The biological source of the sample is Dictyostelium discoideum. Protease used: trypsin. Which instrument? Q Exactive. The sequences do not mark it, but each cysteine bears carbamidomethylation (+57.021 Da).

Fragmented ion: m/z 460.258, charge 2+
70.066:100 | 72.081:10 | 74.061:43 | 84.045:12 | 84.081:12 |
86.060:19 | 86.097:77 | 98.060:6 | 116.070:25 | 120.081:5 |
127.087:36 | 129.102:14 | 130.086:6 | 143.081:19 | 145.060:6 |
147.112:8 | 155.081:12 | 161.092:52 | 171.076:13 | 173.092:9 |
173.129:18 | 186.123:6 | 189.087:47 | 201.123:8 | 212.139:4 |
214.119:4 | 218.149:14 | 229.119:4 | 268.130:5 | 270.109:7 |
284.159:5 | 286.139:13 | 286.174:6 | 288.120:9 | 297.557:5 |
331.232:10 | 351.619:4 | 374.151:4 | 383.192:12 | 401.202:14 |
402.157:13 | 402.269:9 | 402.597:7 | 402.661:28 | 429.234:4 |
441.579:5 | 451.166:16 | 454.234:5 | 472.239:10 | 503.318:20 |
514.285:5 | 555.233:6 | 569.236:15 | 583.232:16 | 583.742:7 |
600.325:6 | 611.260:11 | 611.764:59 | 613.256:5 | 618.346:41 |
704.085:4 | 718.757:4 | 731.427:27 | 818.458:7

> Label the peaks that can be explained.
147.112 y1 +K
218.149 y2 +A
331.232 y3 +L
402.269 y4 +A
503.318 y5 +T
618.346 y6 +D
731.427 y7 +I
818.458 y8 +S
189.087 b2 +TS
129.102 y1-18
130.086 y1-17
201.123 y2-17
171.076 b2-18
284.159 b3-18
74.061 a1
161.092 a2
270.109 int. DTA-18
286.174 int. TAL
288.120 int. DTA
401.202 int. IDTA
84.081 K-17 immonium
86.097 L/I immonium

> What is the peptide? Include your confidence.
TSIDTALAK
Chance of being right: 0.99

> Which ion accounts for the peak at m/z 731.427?
m/z 731.427 is due to y7, that is, the last 7 residues (IDTALAK), charge 1+.

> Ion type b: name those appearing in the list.
b2.

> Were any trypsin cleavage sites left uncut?
Missed sites: 0.